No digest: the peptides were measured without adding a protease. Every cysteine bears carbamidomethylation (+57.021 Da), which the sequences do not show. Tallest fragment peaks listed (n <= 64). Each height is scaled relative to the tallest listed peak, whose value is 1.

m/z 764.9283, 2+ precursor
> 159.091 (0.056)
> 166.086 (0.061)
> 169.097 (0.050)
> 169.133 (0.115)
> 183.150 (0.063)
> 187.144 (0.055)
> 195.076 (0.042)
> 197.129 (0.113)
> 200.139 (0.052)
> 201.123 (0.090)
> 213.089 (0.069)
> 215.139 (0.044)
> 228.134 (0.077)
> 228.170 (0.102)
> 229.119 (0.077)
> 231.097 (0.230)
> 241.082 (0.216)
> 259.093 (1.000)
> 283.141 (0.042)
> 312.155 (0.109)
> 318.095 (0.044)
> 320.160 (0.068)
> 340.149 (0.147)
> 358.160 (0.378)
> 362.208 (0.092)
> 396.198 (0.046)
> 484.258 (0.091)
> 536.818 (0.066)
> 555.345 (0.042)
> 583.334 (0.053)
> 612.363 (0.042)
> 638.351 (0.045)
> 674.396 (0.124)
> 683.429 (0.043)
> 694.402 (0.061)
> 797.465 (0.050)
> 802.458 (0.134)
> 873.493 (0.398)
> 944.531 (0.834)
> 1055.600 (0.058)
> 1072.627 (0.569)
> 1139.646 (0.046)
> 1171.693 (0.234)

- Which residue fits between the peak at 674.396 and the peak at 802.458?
  The spacing comes out at 128.062. That corresponds to glutamine (Q), residue mass 128.059.

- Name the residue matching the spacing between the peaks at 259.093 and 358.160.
  Taking the difference yields 99.067, in agreement with valine (V), residue mass 99.068.

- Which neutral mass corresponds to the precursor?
  Applying (m/z − 1.00728) × 2 yields 1527.842 Da.

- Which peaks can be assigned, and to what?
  {"166.086": "y1", "362.208": "y3", "674.396": "y6", "802.458": "y7", "873.493": "y8", "944.531": "y9", "1072.627": "y10", "536.818": "y10(2+)", "1171.693": "y11", "259.093": "b2", "358.160": "b3", "1055.600": "y10-NH3", "241.082": "b2-H2O", "340.149": "b3-H2O", "638.351": "b6-H2O", "231.097": "a2", "169.133": "int VP-CO", "197.129": "int VP", "200.139": "int KA", "201.123": "int EV-CO", "228.170": "int VK", "229.119": "int EV"}

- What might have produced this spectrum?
  EEVVKAAQGRVPVF
Confidence in the match: confident, 99%
Competing matches: none close

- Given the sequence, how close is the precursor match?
  The theoretical m/z is 764.9277, which gives an error of +0.7 ppm.

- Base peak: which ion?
  That's b2 at m/z 259.093, in other words the first 2 residues (EE), charge 1+.